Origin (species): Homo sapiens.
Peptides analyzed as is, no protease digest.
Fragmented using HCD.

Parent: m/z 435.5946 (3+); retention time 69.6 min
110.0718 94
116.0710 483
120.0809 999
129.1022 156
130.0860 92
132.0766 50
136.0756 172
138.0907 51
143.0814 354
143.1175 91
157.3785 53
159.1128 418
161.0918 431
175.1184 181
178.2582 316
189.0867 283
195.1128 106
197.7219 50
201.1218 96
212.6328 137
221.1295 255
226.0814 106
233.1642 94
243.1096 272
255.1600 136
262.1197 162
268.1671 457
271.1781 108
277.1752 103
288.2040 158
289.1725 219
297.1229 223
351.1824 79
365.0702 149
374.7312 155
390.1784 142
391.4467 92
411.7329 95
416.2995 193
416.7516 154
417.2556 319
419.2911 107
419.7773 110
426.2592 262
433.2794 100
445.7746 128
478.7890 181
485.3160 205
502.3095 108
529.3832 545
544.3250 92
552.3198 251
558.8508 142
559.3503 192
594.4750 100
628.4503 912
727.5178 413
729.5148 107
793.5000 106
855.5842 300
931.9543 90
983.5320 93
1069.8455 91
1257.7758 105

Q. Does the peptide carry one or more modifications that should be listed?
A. Nope.

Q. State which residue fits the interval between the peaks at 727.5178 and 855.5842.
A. Spacing 128.0664 -> glutamine (Q), residue mass 128.0586.

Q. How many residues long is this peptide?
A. It contains 11 residues.

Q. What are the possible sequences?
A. STFNQVVLKRL (secure, 99%)

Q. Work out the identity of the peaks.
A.
120.0809	imm. F
161.0918	a2
189.0867	b2
271.1781	y2-NH3
288.2040	y2
390.1784	internal FNQ
416.2995	y3
419.7773	y7-NH3(2+)
485.3160	y8(2+)
529.3832	y4
558.8508	y9(2+)
559.3503	y9(2+) iso1
628.4503	y5
727.5178	y6
855.5842	y7